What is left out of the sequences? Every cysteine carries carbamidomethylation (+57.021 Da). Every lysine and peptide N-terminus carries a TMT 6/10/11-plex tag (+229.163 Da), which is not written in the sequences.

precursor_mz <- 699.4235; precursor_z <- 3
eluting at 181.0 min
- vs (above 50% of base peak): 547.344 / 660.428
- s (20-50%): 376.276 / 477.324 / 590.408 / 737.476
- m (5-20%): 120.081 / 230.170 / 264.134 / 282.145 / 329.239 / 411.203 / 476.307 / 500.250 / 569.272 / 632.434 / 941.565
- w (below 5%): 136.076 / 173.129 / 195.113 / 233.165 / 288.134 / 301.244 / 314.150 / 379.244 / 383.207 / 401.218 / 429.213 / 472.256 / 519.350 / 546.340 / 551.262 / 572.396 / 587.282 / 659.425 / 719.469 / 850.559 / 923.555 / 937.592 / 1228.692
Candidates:
1) VFAIPPSFASIFLTK, 99%
Monoisotopic mass: 2095.2487 Da
Peak identities:
| m/z | ion |
|---|---|
| 120.081 | imm. F |
| 195.113 | internal PP |
| 230.170 | intact tag |
| 264.134 | internal PPS-H2O |
| 282.145 | internal PPS |
| 301.244 | a1 |
| 329.239 | b1 |
| 376.276 | y1 |
| 429.213 | internal PPSF |
| 476.307 | b2 |
| 477.324 | y2 |
| 500.250 | internal PPSFA |
| 519.350 | a3 |
| 547.344 | b3 |
| 572.396 | y3-H2O |
| 587.282 | internal PPSFAS |
| 590.408 | y3 |
| 632.434 | a4 |
| 660.428 | b4 |
| 719.469 | y4-H2O |
| 737.476 | y4 |
| 850.559 | y5 |
| 923.555 | b7-H2O |
| 937.592 | y6 |
| 941.565 | b7 |
| 1228.692 | b10-H2O |

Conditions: The origin of the sample is Homo sapiens. Conditions of this sample: material: lung tissue; clinical group: never-smoker lung adenocarcinoma without EGFR or ALK alteration; extract: tryptic peptides, high-pH reversed-phase fraction, global proteome; fraction: 18. Protease used: trypsin. Acquired on Q Exactive with HCD.